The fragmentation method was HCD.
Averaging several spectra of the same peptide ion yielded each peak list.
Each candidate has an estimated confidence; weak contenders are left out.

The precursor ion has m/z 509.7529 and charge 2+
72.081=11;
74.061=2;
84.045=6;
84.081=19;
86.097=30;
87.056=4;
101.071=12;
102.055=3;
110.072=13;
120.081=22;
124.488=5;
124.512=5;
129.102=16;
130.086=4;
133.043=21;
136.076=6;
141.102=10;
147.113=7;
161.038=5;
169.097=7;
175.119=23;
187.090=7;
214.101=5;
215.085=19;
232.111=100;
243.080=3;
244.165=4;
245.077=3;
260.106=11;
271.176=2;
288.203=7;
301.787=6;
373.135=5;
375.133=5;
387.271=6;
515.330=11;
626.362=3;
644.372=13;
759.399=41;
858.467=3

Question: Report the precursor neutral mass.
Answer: Take the m/z, subtract 1.00728, multiply what remains by 2, and you get 1017.491 Da.

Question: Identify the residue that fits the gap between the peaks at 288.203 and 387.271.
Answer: gap=99.068; residue=valine (V); residue mass=99.068

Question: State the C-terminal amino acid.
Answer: Arginine (R).

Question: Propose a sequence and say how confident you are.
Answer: C(cam)VDEQVIR
Chance of being right: 0.99

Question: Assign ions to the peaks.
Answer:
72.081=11 [V immonium];
74.061=2 [?];
84.045=6 [E-H2O immonium];
84.081=19 [?];
86.097=30 [L/I immonium];
87.056=4 [?];
101.071=12 [Q immonium];
102.055=3 [E immonium];
110.072=13 [?];
120.081=22 [?];
124.488=5 [?];
124.512=5 [?];
129.102=16 [?];
130.086=4 [?];
133.043=21 [a1];
136.076=6 [?];
141.102=10 [?];
147.113=7 [?];
161.038=5 [?];
169.097=7 [?];
175.119=23 [y1];
187.090=7 [?];
214.101=5 [?];
215.085=19 [?];
232.111=100 [a2];
243.080=3 [?];
244.165=4 [?];
245.077=3 [DE internal];
260.106=11 [b2];
271.176=2 [y2-NH3];
288.203=7 [y2];
301.787=6 [?];
373.135=5 [DEQ internal];
375.133=5 [b3];
387.271=6 [y3];
515.330=11 [y4];
626.362=3 [y5-H2O];
644.372=13 [y5];
759.399=41 [y6];
858.467=3 [y7]